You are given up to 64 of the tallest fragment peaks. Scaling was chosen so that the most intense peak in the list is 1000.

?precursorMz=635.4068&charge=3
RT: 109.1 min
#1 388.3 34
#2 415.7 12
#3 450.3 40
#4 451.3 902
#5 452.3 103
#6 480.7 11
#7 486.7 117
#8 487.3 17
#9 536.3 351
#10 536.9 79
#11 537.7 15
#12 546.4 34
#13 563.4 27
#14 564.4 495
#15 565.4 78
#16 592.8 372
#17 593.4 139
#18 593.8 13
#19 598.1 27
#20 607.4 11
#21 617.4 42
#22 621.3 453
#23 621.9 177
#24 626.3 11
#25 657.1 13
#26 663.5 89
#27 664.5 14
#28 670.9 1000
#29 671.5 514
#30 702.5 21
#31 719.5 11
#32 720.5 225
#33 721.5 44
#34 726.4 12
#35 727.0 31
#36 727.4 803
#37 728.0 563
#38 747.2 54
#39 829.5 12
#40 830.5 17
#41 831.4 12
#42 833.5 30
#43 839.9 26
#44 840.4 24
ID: (tmtpro)-SPELVAAVLGVLK(tmtpro)
P(correct): 0.99
Not ruled out: none in contention
Modifications: a TMTpro tag on the N-terminus and a TMTpro tag on K13
Formula: C76[13C]14H156N16[15N]4O23
Precursor error: -0.9 ppm
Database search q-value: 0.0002
Residues the ladder does not order: S1-A7
Labelled peaks: 670.9 b11++, 451.3 y1, 727.4 b12++, 564.4 y2, 621.3 b10++, 592.8 b9++, 536.3 b8++, 720.5 y4, 486.7 b7++, 452.3 y1 M+1, 663.5 y3, 565.4 y2 M+1, 721.5 y4 M+1, 546.4 y2-H2O, 833.5 y5, 702.5 y4-H2O, 664.5 y3 M+1

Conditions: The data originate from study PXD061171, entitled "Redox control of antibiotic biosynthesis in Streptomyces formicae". Sampled organism(s): Streptomyces formicae. For digestion, trypsin was used. The spectra come from Orbitrap Eclipse, and fragmentation was by CID. Fragments were measured at unit resolution, so match them within 0.5 m/z.